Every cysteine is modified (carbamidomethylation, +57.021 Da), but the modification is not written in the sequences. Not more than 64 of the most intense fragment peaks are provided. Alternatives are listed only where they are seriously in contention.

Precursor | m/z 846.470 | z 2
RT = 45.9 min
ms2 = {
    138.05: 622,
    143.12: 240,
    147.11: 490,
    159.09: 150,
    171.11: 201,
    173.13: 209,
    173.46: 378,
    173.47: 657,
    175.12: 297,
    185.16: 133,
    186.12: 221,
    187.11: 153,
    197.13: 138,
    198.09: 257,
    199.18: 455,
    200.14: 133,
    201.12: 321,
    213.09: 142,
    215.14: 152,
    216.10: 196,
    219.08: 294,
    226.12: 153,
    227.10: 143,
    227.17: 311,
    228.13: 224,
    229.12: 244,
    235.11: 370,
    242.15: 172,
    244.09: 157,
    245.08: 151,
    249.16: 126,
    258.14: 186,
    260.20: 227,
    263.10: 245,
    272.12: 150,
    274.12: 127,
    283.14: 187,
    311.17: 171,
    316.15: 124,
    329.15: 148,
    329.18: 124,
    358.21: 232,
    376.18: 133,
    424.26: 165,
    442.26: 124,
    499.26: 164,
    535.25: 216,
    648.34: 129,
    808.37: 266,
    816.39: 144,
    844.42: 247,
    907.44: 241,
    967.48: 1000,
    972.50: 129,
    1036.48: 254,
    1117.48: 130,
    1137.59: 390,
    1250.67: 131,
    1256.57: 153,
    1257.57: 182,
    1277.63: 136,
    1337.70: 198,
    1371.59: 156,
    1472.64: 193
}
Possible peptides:
  LLQSLGIPEELHQSK 99%
Formula: C75H126N20O24 | Monoisotopic mass: 1690.9254 Da | Intensity explained: 27%
Ions assigned: 147.11 [y1], 499.26 [y4], 967.48 [y8], 1137.59 [y10], 1250.67 [y11], 1337.70 [y12], 227.17 [b2], 442.26 [b4], 424.26 [b4-H2O], 199.18 [a2], 258.14 [internal-SLG], 311.17 [internal-LQS-H2O], 329.18 [internal-LQS]

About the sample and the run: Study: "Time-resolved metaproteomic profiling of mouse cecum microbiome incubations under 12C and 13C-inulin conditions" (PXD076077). Proteins were proteolysed with trypsin. The peptide ions were fragmented by HCD; the mass spectrometer was Orbitrap Fusion.